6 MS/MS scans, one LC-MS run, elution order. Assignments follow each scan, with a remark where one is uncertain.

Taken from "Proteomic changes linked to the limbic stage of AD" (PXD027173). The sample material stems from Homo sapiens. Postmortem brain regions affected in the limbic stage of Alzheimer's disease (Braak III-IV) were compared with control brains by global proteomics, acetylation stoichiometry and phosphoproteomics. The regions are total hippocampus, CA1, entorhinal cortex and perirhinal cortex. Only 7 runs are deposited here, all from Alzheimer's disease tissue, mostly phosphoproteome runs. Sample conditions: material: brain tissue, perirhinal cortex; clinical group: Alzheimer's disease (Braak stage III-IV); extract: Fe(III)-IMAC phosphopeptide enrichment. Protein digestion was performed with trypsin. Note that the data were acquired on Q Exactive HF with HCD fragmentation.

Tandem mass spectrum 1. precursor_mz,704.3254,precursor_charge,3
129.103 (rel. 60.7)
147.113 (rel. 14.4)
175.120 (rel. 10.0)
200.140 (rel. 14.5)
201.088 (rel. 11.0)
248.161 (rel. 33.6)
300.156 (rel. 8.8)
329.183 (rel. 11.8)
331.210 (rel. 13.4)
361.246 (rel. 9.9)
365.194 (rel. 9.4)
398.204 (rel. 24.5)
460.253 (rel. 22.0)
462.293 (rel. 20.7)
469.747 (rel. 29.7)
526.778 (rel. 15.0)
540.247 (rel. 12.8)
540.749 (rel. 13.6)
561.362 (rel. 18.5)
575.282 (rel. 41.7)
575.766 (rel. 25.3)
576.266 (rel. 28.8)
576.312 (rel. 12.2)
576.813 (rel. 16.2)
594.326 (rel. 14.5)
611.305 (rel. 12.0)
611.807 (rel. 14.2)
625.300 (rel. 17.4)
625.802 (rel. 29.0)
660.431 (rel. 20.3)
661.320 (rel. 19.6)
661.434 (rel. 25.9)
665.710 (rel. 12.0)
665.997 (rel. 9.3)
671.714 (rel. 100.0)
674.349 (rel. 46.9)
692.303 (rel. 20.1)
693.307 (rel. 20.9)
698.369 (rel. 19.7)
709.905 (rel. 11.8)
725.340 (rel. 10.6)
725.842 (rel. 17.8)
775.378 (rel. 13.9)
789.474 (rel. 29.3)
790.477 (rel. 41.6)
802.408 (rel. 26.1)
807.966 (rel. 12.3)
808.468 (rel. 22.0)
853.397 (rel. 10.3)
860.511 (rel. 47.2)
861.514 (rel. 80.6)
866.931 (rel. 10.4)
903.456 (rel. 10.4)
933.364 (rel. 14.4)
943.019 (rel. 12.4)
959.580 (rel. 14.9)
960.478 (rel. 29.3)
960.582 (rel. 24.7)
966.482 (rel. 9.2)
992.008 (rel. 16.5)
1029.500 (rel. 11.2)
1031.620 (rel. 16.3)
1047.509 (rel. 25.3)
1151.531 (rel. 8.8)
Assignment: NLHQS(+79.97)GFSLSGTQVDEGVR (fairly high, 90%); else NLHQSGFS(+79.97)LSGTQVDEGVR (very low, 10%)
Assigned peaks, taking the likeliest candidate: 175.12 (y1) | 331.21 (y3) | 460.25 (y4) | 575.28 (y5) | 674.35 (y6) | 802.41 (y7) | 903.46 (y8) | 960.48 (y9) | 1047.51 (y10) | 365.19 (b3) | 1029.50 (y10-H2O) | 853.40 (b8-H3PO4) | 933.36 (b8-H2O) | 966.48 (b9-H3PO4) | 200.14 (a2) | 329.18 (internal-TQV)

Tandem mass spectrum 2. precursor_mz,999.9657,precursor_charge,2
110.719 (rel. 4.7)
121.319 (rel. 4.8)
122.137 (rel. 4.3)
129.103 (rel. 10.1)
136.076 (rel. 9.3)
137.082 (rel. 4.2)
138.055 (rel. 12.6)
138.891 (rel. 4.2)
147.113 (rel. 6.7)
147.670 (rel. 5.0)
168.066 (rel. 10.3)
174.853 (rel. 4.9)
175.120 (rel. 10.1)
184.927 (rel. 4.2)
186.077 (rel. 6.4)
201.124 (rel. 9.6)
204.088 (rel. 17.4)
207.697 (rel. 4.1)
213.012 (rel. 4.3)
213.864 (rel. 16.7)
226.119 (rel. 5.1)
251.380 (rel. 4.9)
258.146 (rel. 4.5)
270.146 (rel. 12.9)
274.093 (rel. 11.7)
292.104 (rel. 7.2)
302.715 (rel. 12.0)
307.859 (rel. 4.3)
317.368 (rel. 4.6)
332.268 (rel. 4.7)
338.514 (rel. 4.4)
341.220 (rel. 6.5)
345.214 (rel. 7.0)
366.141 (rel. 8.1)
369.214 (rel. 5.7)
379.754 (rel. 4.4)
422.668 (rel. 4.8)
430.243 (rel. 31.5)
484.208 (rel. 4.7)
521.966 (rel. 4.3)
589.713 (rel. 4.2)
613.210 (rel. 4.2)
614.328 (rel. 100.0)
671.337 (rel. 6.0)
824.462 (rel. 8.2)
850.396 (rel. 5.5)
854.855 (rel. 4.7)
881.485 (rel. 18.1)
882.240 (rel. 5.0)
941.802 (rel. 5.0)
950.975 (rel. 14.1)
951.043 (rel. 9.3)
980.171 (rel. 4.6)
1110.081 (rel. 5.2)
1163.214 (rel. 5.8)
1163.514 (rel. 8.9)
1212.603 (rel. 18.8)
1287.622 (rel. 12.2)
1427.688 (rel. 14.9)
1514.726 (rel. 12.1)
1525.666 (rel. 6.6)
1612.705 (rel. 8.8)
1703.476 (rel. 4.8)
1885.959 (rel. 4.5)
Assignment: ISSVSSQFS(+79.97)DGPIPSPSAR (high, 99%)
Assigned peaks: 175.12 (y1) | 430.24 (y4) | 614.33 (y6) | 824.46 (y8) | 881.49 (y9) | 1163.51 (y11) | 1525.67 (y14) | 1612.71 (y15) | 201.12 (b2) | 1212.60 (y12-H3PO4) | 1427.69 (y14-H3PO4) | 1514.73 (y15-H3PO4) | 270.15 (b3-H2O) | 369.21 (b4-H2O) | 671.34 (b7-H2O) | 1287.62 (b13-H3PO4) | 950.98 (precursor-H3PO4(2+))

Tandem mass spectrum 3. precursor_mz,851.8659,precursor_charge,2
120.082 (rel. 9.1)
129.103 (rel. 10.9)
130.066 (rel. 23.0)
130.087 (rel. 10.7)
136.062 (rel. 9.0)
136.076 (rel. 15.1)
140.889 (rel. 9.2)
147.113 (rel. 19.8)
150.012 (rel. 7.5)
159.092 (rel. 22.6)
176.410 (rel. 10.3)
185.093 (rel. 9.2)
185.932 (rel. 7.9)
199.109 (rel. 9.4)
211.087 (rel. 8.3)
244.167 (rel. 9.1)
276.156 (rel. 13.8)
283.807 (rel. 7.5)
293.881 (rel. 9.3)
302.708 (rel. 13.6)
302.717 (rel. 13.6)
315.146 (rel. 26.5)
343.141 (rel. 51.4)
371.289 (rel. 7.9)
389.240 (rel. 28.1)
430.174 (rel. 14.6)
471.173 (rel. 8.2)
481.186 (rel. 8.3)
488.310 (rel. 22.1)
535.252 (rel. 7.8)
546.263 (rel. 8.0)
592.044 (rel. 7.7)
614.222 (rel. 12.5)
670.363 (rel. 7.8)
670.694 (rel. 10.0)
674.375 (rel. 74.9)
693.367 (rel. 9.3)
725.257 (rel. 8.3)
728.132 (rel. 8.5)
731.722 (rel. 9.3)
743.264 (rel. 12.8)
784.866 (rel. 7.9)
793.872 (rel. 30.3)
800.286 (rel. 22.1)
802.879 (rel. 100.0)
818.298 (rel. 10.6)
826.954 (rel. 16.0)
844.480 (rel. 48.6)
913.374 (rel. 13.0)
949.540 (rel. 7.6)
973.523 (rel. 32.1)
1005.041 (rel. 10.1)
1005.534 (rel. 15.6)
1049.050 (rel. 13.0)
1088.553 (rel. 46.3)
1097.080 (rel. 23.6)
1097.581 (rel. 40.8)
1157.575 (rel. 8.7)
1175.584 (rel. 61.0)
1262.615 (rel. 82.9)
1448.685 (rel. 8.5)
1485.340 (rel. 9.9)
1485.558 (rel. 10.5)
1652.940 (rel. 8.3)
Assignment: S(+79.97)SWSSDEGIGEVLEK (low, 55%); else SS(+79.97)WSSDEGIGEVLEK (low, 45%)
Assigned peaks, taking the likeliest candidate: 147.11 (y1) | 276.16 (y2) | 389.24 (y3) | 488.31 (y4) | 674.38 (y6) | 844.48 (y8) | 973.52 (y9) | 1088.55 (y10) | 1175.58 (y11) | 1262.62 (y12) | 1448.69 (y13) | 129.10 (y1-H2O) | 130.09 (y1-NH3) | 1157.58 (y11-H2O) | 343.14 (b3-H3PO4) | 430.17 (b4-H3PO4) | 818.30 (b8-H3PO4) | 802.88 (precursor-H3PO4(2+)) | 159.09 (immonium W)

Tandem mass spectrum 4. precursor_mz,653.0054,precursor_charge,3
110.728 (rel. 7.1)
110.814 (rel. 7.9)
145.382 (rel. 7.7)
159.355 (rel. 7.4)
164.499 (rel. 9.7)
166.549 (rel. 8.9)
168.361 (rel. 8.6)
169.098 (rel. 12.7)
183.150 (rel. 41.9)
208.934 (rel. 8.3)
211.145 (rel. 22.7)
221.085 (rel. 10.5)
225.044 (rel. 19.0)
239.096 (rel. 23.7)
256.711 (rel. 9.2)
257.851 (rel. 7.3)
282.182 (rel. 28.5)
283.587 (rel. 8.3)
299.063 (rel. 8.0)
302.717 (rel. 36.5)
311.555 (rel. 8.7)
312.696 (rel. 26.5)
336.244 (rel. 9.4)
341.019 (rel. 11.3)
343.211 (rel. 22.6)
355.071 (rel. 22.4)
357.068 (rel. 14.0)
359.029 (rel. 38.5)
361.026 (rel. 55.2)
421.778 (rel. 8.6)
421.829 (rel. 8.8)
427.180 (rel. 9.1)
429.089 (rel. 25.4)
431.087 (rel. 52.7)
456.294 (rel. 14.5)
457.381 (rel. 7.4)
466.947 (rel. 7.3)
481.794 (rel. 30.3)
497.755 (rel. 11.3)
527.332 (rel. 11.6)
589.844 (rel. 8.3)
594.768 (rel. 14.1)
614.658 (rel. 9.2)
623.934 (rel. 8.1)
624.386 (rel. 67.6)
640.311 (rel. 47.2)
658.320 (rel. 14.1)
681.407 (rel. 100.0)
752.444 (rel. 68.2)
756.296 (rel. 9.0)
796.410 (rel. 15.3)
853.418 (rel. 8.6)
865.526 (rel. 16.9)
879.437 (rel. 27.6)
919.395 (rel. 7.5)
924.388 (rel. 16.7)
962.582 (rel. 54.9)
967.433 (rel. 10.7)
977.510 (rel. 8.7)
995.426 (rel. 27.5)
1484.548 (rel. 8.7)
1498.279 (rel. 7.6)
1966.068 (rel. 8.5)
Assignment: TS(+79.97)PYGGLPAAPLAGPALPAR (medium, 80%); else T(+79.97)SPYGGLPAAPLAGPALPAR (very low, 20%)
Assigned peaks, taking the likeliest candidate: 343.21 (y3) | 456.29 (y4) | 527.33 (y5) | 624.39 (y6) | 312.70 (y6(2+)) | 681.41 (y7) | 752.44 (y8) | 865.53 (y9) | 962.58 (y10) | 481.79 (y10(2+)) | 756.30 (b7) | 924.39 (b9) | 995.43 (b10) | 658.32 (b7-H3PO4) | 967.43 (a10) | 282.18 (internal-LPA)

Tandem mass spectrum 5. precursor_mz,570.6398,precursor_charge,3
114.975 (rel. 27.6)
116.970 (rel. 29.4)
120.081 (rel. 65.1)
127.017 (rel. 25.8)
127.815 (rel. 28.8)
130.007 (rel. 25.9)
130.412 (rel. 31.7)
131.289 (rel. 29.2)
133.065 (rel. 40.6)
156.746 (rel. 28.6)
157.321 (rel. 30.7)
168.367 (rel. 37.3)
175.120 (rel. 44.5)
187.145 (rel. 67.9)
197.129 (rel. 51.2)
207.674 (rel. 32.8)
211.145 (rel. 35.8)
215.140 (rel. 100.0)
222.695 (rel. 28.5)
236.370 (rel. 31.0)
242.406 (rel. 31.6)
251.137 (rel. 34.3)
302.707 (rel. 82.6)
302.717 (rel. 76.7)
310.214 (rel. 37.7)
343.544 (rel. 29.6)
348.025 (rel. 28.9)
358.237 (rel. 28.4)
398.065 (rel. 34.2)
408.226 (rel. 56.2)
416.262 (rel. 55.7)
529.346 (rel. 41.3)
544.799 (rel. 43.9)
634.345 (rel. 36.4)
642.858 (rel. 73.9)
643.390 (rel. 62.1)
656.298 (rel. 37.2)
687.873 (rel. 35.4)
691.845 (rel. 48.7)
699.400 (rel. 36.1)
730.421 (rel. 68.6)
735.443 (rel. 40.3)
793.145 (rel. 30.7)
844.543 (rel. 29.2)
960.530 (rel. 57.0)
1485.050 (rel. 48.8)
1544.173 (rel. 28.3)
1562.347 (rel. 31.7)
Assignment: ITIPVQT(+79.97)FSNLQIR (high, 98%)
Assigned peaks: 175.12 (y1) | 416.26 (y3) | 529.35 (y4) | 643.39 (y5) | 730.42 (y6) | 691.85 (y11(2+)) | 215.14 (b2) | 960.53 (y8-H3PO4) | 544.80 (y9-H3PO4(2+)) | 642.86 (y11-H3PO4(2+)) | 699.40 (y12-H3PO4(2+)) | 197.13 (b2-H2O) | 310.21 (b3-H2O) | 735.44 (b7-H3PO4) | 187.15 (a2) | 211.15 (internal-IP) | 120.08 (immonium F)

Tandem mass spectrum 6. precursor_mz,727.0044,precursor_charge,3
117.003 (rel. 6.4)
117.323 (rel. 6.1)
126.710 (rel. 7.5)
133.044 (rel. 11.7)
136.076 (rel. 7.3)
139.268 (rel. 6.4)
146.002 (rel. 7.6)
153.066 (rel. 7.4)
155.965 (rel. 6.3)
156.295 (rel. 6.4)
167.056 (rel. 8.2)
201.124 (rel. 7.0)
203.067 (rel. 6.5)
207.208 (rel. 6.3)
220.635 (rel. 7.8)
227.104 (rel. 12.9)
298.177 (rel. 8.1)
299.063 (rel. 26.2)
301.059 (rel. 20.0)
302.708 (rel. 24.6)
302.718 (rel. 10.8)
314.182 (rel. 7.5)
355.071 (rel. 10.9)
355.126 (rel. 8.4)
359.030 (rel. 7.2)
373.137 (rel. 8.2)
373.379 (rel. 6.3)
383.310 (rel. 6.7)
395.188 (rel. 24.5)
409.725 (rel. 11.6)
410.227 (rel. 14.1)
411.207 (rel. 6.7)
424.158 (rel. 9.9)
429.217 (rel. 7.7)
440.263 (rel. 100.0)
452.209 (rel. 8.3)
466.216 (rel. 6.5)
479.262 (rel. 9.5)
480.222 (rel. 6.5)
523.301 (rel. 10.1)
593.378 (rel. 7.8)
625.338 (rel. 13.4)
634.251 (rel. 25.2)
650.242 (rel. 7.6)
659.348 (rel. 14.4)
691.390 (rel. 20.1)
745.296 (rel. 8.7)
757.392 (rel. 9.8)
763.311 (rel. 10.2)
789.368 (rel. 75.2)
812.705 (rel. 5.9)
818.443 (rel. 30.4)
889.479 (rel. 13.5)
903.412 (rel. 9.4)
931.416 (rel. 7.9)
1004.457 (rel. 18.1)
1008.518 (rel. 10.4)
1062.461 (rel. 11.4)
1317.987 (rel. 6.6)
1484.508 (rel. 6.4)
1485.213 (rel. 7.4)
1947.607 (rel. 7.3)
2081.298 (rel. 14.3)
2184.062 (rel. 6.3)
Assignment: SDC(+57.02)TGLPLSMLTNPAT(+79.97)PPAR (fairly high, 90%)
Assigned peaks: 440.26 (y4) | 220.64 (y4(2+)) | 789.37 (y7) | 395.19 (y7(2+)) | 903.41 (y8) | 452.21 (y8(2+)) | 1004.46 (y9) | 203.07 (b2) | 634.25 (b6) | 931.42 (b9) | 1062.46 (b10) | 523.30 (y5-H3PO4) | 691.39 (y7-H3PO4) | 298.18 (internal-PLS) | 429.22 (internal-PLSM) | 133.04 (immonium C(cam))